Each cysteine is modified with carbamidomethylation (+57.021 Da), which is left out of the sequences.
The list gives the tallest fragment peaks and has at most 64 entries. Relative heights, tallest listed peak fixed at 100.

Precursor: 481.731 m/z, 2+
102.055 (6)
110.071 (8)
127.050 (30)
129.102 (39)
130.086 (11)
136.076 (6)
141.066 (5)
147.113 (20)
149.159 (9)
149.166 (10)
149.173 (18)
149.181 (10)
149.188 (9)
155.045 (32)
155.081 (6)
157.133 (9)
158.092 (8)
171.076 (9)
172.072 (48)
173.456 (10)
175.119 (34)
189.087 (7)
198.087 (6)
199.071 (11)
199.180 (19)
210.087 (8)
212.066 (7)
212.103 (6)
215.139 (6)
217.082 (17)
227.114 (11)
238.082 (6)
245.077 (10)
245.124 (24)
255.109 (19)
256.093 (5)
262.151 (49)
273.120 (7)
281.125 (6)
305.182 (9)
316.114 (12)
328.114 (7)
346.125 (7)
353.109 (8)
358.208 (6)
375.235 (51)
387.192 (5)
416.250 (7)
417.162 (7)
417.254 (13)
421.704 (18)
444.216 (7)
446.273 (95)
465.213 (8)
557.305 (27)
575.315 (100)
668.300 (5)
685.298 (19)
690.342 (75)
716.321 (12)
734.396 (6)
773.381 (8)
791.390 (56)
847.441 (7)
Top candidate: GNTDEAISR (almost certain)
Modified residues: none
Elemental formula: C37H63N13O17
Calculated mass: 961.4465 Da
Matched intensity: 65%
From protein: Tetratricopeptide repeat protein (HMPREF0397_1026, D5RCU1)
Observed mass: 961.447 Da
Order taken from the database: G1-N2
Fragment annotation:
y1	175.119
y2	262.151
y3	375.235
y4	446.273
y5	575.315
y6	690.342
y7	791.390
b2	172.072
b3	273.120
y1-NH3	158.092
y3-NH3	358.208
y5-H2O	557.305
y7-H2O	773.381
y7-H2O++	387.192
y8-H2O++	444.216
b2-NH3	155.045
b3-H2O	255.109
b3-NH3	256.093
a3	245.124
int(TD-CO)	189.087
int(TD-H2O)	199.071
int(TD)	217.082
int(DE)	245.077
int(DEA)	316.114
int(TDE-H2O)	328.114
int(TDE)	346.125
int(TDEA)	417.162
Imm-E	102.055

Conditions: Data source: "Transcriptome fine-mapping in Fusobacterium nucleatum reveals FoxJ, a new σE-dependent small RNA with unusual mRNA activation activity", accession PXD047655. The sample comes from Fusobacterium nucleatum subsp. nucleatum ATCC 23726. The sample: strain: ATCC 23726; material: cells; genome: NZ_CP028109.1. Proteins were subjected to digestion with trypsin. Run on Orbitrap Fusion, fragmented with HCD.